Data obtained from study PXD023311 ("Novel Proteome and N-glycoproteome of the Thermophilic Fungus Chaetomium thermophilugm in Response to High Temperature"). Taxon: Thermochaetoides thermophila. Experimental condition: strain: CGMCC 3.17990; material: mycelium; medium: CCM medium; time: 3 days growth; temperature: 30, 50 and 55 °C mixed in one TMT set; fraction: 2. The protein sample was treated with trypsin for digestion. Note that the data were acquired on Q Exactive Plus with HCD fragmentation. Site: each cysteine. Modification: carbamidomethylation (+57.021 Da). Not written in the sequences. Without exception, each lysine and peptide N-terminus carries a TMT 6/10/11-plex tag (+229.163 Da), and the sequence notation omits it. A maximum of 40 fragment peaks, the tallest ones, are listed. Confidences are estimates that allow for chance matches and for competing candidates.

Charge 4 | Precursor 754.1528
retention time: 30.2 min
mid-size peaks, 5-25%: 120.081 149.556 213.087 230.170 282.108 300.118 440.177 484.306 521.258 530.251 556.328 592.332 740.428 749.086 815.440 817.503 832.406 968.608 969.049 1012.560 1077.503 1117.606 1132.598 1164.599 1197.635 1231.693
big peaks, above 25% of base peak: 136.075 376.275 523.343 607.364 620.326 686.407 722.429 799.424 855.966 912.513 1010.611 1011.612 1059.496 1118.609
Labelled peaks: y1+ (376.275) | y2+ (523.343) | y3+ (686.407) | y11++ (799.424) | y12++ (855.966) | y13++ (912.513) | y14++ (969.049) | y15++ (1012.560) | y19++ (1197.635) | b3+ (521.258) | b4+ (620.326) | b6+ (832.406) | b9+ (1077.503) | b20++ (1164.599) | b4-CH4SO+ (556.328) | b9-H2O+ (1059.496) | a4+ (592.332) | PD internal (213.087) | PDS-H2O internal (282.108) | PDS internal (300.118) | immonium F (120.081) | immonium Y (136.075) | cleaved tag (230.170)
Top candidate: GM(+15.99)SVPDSASLLLGRPLTEEEYFK (99%)
Modified residues: oxidation on M2 | Calculated monoisotopic mass: 3012.5884 Da | Explained intensity: 68% | Cleavages seen: 11 of 22 | Protein: Putative farnesyl pyrophosphate protein (CTHT_0028580, G0S7R8) | Location: 54-76